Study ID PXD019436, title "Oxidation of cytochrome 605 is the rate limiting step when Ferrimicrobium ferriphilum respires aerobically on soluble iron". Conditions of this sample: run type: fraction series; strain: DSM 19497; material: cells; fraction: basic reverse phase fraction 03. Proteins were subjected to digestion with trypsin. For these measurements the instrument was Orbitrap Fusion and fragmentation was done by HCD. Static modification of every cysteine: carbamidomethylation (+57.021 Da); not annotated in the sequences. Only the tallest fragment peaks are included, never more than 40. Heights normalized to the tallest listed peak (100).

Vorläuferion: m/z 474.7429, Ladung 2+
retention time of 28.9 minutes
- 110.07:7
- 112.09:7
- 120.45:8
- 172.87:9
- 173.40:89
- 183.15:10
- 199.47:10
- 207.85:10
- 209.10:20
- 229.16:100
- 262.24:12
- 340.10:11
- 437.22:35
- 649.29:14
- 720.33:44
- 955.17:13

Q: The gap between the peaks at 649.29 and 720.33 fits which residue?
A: The residue matching the gap of 71.04 is alanine (A), residue mass 71.04.

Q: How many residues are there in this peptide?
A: The peptide is 9 residues long.

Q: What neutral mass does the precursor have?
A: It comes to 947.471 Da, via (m/z − 1.00728) × 2.

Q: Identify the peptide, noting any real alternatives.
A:
#1 HALDPDAPI 99%

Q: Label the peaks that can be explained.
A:
immonium H 110.07
b2 209.10
y2 229.16
b4 437.22
b6 649.29
b7 720.33

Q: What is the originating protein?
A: Carbon monoxide dehydrogenase large chain (cutL2, A0A0D8FV27), residues 151 to 159.